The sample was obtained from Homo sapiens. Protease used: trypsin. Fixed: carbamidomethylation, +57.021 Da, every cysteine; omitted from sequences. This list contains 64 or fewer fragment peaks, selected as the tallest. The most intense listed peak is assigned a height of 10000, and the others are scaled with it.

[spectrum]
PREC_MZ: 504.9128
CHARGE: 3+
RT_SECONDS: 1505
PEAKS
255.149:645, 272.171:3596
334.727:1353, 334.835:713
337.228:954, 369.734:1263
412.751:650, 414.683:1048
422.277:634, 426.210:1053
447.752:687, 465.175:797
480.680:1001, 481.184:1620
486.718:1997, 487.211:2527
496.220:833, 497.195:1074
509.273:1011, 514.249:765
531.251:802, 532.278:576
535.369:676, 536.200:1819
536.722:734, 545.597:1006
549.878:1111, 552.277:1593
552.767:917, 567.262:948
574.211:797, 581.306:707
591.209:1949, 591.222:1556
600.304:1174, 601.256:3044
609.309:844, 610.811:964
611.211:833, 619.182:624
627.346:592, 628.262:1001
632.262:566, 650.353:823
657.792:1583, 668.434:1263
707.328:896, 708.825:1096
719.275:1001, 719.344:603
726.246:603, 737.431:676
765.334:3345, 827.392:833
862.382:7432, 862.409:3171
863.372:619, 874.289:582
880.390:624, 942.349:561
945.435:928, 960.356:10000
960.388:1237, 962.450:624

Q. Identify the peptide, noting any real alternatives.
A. VVIIQPHDDGS(+79.97)PR (firm)

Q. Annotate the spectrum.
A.
255.149  y2-NH3+
272.171  y2+
465.175  internal-PHDD
480.680  y8++
509.273  b9++
535.369  b5-H2O+
536.200  y9-NH3++
601.256  y10++
611.211  y5+
628.262  y6-H3PO4+
657.792  y11++
707.328  y12++
726.246  y6+
765.334  y7-H3PO4+
862.382  y8-H3PO4+
942.349  y8-H2O+
960.356  y8+

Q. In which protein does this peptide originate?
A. Signal-induced proliferation-associated 1-like protein 2 (SIPA1L2, Q9P2F8), residues 1019 to 1031.

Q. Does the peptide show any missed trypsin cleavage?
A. There are none.